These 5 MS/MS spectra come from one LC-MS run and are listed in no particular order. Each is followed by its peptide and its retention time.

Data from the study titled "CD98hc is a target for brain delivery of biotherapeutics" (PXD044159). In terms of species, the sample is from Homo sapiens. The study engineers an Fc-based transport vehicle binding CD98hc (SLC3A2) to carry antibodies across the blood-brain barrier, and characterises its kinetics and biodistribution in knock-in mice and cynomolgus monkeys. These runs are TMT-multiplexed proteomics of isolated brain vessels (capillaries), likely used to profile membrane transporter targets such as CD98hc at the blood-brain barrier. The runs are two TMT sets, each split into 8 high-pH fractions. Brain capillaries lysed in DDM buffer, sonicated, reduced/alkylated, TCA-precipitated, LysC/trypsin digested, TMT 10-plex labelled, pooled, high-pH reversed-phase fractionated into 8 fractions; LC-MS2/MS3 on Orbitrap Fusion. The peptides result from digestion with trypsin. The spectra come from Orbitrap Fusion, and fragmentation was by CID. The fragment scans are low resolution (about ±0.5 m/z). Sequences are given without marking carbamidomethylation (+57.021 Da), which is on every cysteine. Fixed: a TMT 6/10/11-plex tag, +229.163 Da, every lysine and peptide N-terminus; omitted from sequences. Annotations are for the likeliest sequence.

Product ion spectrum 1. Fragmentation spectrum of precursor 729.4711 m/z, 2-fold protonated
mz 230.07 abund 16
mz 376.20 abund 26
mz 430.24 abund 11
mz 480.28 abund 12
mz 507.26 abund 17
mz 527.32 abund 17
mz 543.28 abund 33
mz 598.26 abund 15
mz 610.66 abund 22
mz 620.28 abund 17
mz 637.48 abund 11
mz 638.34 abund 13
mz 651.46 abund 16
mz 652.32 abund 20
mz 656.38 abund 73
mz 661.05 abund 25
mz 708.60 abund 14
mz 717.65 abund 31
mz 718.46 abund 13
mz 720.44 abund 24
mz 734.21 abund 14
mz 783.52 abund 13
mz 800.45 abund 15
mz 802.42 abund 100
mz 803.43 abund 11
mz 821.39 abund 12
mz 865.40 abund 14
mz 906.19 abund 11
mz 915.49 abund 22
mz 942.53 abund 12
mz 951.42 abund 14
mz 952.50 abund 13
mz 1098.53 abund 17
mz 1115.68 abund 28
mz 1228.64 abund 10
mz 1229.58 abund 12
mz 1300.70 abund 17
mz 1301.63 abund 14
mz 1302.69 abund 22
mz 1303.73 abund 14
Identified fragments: 376.20: y1 | 802.42: y5 | 915.49: y6 | 1115.68: y8 | 430.24: b2 | 543.28: b3 | 656.38: b4 | 638.34: b4-H2O | 720.44: precursor-H2O^2+ | 803.43: y5 M+1
Proposed sequence: LSLLPLSEK
ID confidence: almost certain, 99%
Competing matches: none in contention
Eluted at 145.5 min

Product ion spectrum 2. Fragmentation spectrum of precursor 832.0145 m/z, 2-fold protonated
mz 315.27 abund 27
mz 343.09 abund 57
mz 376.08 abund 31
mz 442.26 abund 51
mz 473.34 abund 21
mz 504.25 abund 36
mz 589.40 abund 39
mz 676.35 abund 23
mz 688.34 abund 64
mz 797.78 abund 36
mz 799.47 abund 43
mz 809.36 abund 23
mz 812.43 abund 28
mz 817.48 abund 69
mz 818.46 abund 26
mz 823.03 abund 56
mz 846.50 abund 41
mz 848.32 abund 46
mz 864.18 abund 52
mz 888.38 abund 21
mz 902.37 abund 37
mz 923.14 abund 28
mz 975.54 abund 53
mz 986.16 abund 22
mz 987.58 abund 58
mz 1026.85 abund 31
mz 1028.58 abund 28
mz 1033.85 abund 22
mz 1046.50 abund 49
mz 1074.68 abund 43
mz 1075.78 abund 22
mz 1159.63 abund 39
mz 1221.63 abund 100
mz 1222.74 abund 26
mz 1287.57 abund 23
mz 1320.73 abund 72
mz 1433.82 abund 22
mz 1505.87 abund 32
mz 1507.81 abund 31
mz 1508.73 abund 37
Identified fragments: 376.08: y1 | 504.25: y2 | 688.34: y4 | 817.48: y5 | 987.58: y7 | 1074.68: y8 | 1221.63: y9 | 1320.73: y10 | 343.09: b1 | 442.26: b2 | 589.40: b3 | 676.35: b4 | 846.50: b6 | 975.54: b7 | 1046.50: b8 | 1159.63: b9 | 1287.57: b10 | 1028.58: b8-H2O | 315.27: a1 | 823.03: precursor-H2O^2+ | 818.46: y5 M+1 | 1075.78: y8 M+1 | 1222.74: y9 M+1
Proposed sequence: LVFSGIEAIQK
ID confidence: almost certain, 99%
Competing matches: none in contention
Eluted at 146.8 min

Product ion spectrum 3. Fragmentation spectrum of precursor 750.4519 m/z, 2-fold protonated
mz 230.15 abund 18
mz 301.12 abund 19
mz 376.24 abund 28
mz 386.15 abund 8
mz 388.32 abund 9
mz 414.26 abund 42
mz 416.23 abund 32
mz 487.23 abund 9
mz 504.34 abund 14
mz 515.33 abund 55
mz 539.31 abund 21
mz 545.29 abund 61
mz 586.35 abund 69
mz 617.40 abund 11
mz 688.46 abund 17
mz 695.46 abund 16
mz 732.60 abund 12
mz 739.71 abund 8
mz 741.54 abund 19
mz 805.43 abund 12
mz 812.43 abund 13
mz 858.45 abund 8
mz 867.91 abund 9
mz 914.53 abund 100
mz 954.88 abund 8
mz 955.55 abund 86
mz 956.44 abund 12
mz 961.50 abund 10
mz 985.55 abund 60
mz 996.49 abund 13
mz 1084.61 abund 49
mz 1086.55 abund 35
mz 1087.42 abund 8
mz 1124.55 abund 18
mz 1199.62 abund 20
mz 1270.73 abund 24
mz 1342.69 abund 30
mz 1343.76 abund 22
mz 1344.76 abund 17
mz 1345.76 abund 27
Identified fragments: 376.24: y1 | 504.34: y2 | 617.40: y3 | 688.46: y4 | 914.53: y6 | 985.55: y7 | 1084.61: y8 | 416.23: b1 | 515.33: b2 | 586.35: b3 | 812.43: b5 | 996.49: b7 | 1124.55: b8 | 388.32: a1 | 487.23: a2 or y2-NH3 | 741.54: precursor-H2O^2+
Proposed sequence: WVAPEALQK
ID confidence: almost certain, 99%
Competing matches: none in contention
Eluted at 103.2 min

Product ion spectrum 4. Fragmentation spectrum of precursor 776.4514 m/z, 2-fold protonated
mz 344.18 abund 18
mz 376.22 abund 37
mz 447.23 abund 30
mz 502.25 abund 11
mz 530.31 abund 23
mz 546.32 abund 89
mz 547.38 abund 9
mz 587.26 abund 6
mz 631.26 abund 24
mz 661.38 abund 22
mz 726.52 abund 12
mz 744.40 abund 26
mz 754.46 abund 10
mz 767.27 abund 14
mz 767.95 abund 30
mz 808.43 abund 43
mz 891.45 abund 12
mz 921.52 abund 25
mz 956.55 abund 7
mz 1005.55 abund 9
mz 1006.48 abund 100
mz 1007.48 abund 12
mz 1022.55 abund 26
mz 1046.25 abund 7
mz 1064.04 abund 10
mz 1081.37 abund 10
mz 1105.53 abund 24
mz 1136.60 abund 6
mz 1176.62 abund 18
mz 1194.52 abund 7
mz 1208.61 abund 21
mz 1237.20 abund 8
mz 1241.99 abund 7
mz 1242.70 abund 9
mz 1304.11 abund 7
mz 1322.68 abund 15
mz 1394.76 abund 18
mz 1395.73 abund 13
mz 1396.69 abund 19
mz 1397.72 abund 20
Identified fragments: 376.22: y1 | 546.32: y3 | 661.38: y4 | 808.43: y5 | 1022.55: y7 | 530.31: b2 | 744.40: b4 | 891.45: b5 | 1006.48: b6 | 1176.62: b8 | 1005.55: y7-NH3 | 502.25: a2 | 767.27: precursor-H2O^2+ | 547.38: y3 M+1 | 1007.48: b6 M+1
Proposed sequence: HYLTFDGLK
ID confidence: highly likely, 95%
Competing matches: none in contention
Eluted at 145.0 min

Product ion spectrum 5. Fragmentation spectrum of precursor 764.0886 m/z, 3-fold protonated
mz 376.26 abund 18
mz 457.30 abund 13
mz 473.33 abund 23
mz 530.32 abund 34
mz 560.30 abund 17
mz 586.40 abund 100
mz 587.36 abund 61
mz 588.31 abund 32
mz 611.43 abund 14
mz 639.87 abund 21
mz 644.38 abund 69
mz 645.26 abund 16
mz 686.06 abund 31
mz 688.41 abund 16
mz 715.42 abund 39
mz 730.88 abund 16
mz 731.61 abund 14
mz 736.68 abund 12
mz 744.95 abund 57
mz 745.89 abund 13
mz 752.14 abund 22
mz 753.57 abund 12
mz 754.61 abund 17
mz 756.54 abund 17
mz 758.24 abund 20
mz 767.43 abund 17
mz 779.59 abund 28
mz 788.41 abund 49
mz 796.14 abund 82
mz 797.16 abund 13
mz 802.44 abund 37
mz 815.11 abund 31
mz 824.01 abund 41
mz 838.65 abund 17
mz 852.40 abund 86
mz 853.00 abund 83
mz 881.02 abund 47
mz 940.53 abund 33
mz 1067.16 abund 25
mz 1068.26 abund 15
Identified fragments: 376.26: y1 | 530.32: y3 | 587.36: y4 | 644.38: y5 | 802.44: y7 | 611.43: b9^2+ | 639.87: b10^2+ | 688.41: b11^2+ | 744.95: b12^2+ | 824.01: b14^2+ | 852.40: b15^2+ | 881.02: b16^2+ | 815.11: b14-H2O^2+ | 715.42: y6 or b4 | 779.59: b13-H2O^2+ or y15-H2O^2+ | 788.41: y15^2+ or b13^2+ | 758.24: precursor-H2O^3+ | 588.31: y4 M+1 | 645.26: y5 M+1
Proposed sequence: RESLTSFGNGPLSAGGPGK
ID confidence: almost certain, 99%
Competing matches: none in contention
Eluted at 84.3 min